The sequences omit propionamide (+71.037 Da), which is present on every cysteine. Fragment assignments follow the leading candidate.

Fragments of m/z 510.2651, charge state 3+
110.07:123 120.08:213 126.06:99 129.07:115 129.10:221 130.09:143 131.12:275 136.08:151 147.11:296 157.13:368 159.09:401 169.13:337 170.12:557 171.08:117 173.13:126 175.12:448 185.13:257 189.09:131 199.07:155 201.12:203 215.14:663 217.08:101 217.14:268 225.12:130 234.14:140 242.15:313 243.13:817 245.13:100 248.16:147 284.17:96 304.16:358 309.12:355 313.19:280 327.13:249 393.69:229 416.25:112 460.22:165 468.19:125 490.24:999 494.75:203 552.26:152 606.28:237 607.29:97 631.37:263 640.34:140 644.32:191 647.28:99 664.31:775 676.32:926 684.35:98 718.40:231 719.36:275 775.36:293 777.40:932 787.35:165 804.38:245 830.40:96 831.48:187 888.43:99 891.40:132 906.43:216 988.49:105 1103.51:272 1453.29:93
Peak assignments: immonium W 159.09, b(2)+ 242.15, y(1)+ 147.11, b(3)+ 313.19, y(9)+ 1103.51, y(1)-H2O+ 129.10, y(8)++ 494.75, y(11)++ 644.32, y(9)++ 552.26, y(1)-NH3+ 130.09, y(5)+ 640.34, b(2)-NH3+ 225.12, immonium H 110.07, y(8)+ 988.49, y(2)+ 284.17
Putative peptide: LQALDTGW[Trp->Kynurenin]NELHK
Chance of being right: 0.90
Mass error: +3.5 ppm
Matched intensity: 18%
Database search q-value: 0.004

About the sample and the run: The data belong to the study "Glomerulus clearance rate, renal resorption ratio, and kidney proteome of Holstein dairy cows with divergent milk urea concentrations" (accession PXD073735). Sample organism: Bos taurus. Sample details: strain: German Holstein; material: kidney cortex and medulla; medium: total mixed ration, 15% crude protein. Protease for the digest: trypsin. Mass spectrometer: Q Exactive HF.